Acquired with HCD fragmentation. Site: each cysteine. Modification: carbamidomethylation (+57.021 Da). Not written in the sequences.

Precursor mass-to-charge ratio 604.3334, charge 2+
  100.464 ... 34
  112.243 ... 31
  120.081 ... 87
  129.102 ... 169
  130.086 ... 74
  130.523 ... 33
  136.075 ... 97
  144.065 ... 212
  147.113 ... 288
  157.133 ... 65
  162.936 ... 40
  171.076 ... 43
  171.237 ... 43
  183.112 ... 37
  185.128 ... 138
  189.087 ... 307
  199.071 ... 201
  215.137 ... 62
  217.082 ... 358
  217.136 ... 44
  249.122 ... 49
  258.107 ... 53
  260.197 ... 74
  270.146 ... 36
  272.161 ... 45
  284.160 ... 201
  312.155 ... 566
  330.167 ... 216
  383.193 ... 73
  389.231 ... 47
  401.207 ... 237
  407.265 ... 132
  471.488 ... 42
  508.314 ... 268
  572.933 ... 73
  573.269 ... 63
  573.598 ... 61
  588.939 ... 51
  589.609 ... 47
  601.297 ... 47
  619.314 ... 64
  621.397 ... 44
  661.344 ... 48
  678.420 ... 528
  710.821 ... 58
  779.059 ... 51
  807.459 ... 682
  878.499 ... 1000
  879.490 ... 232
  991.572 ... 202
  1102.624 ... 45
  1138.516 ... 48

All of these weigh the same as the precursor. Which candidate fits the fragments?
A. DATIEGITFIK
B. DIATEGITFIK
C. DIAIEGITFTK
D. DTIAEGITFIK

D, that is, DTIAEGITFIK. Matched b and y ions stand at 8 for A, 8 for B, 1 for C and 12 for D.

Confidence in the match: confident, 99%
What each peak is: y1+ at 147.113, y2+ at 260.197, y3+ at 407.265, y4+ at 508.314, y5+ at 621.397, y6+ at 678.420, y7+ at 807.459, y8+ at 878.499, y9+ at 991.572, b2+ at 217.082, b3+ at 330.167, b4+ at 401.207, y1-H2O+ at 129.102, y1-NH3+ at 130.086, b2-H2O+ at 199.071, b3-H2O+ at 312.155, b4-H2O+ at 383.193, a2+ at 189.087, internal-IA-CO at 157.133, internal-IA at 185.128, internal-TI at 215.137, internal-TF at 249.122, internal-AEG at 258.107, internal-GIT at 272.161, imm(F) at 120.081